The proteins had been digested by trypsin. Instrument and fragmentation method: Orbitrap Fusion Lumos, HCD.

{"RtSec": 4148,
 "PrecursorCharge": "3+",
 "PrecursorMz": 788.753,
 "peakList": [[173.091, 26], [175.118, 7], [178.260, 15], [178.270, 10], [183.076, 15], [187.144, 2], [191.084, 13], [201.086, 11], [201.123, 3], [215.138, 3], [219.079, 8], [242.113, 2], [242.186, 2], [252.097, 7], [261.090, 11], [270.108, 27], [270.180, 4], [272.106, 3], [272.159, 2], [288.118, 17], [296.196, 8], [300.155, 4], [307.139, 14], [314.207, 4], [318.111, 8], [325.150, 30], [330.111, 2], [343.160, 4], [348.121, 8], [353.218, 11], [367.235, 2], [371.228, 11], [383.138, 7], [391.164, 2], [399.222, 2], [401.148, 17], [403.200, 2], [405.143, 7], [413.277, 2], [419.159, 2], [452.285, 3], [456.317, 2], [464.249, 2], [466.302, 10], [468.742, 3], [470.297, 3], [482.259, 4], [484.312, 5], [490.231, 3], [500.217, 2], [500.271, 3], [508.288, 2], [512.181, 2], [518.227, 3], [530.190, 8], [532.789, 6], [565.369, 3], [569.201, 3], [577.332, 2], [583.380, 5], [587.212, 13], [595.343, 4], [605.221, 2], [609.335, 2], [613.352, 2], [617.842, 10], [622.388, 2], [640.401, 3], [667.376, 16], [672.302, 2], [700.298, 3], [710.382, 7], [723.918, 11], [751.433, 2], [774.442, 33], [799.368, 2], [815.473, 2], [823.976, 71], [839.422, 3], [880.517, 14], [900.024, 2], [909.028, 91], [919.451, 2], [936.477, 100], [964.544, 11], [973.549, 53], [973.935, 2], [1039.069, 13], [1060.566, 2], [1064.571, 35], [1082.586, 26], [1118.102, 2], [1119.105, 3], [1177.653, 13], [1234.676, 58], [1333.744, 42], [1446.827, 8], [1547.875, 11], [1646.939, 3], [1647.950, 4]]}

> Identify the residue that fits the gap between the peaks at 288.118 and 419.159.
The peaks are 131.041 apart, matching methionine (M) with residue mass 131.040.

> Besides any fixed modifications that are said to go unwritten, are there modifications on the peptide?
The answer is no.

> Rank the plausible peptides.
EASMEGIVTIVGLKPETTYAVR
Chance of being right: 99%

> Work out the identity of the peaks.
175.118 = y1 | 508.288 = y4 | 609.335 = y5 | 710.382 = y6 | 839.422 = y7 | 936.477 = y8 | 468.742 = y8++ | 1064.571 = y9 | 532.789 = y9++ | 1177.653 = y10 | 1234.676 = y11 | 617.842 = y11++ | 1333.744 = y12 | 667.376 = y12++ | 1446.827 = y13 | 723.918 = y13++ | 1547.875 = y14 | 774.442 = y14++ | 1646.939 = y15 | 823.976 = y15++ | 880.517 = y16++ | 909.028 = y17++ | 973.549 = y18++ | 1039.069 = y19++ | 1082.586 = y20++ | 1118.102 = y21++ | 201.086 = b2 | 288.118 = b3 | 419.159 = b4 | 605.221 = b6 | 919.451 = y8-NH3 | 900.024 = y17-H2O++ | 964.544 = y18-H2O++ | 183.076 = b2-H2O | 270.108 = b3-H2O | 401.148 = b4-H2O | 530.190 = b5-H2O | 587.212 = b6-H2O | 700.298 = b7-H2O | 799.368 = b8-H2O | 173.091 = a2 | 391.164 = a4 | 187.144 = int. TI-CO | 191.084 = int. SM-CO | 201.123 = int. VT | 215.138 = int. TI | 219.079 = int. SM | 242.186 = int. LK | 261.090 = int. ME | 270.180 = int. GIV | 296.196 = int. IVT-H2O | 300.155 = int. EGI | 314.207 = int. IVT | 318.111 = int. MEG | 330.111 = int. SME-H2O | 348.121 = int. SME | 371.228 = int. GIVT | 399.222 = int. EGIV | 405.143 = int. SMEG | 413.277 = int. VTIV | 1647.950 = y15 isotope

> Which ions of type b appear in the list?
b2, b3, b4 and b6.